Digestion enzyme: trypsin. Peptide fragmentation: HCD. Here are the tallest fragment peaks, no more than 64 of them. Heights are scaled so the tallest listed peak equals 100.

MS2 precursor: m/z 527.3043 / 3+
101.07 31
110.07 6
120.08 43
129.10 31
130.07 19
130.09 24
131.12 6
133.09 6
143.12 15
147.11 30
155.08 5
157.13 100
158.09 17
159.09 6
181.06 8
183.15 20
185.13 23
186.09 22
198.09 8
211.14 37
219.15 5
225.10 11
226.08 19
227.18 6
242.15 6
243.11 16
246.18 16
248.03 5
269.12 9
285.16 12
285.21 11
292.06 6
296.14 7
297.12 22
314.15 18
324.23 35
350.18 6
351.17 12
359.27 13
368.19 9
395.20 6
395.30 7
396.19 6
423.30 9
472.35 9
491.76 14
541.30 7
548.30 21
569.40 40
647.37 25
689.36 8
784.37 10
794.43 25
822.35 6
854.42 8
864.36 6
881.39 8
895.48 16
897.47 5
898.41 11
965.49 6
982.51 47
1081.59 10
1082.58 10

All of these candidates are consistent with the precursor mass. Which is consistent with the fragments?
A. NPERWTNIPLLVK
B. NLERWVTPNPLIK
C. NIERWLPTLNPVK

A, NPERWTNIPLLVK.

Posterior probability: 99%
Peaks accounted for: 129.10 = y1-H2O, 130.09 = y1-NH3, 147.11 = y1, 159.09 = Imm-W, 246.18 = y2, 285.21 = y5 2+, 359.27 = y3, 472.35 = y4, 569.40 = y5, 784.37 = b6, 881.39 = b7-NH3, 898.41 = b7
Likely co-fragmented peptide: ALQNAVSTFVNRMK (3+, m/z 526.95): 185.13 = b2, 548.30 = y4, 647.37 = y5, 794.43 = y6, 895.48 = y7, 982.51 = y8, 1081.59 = y9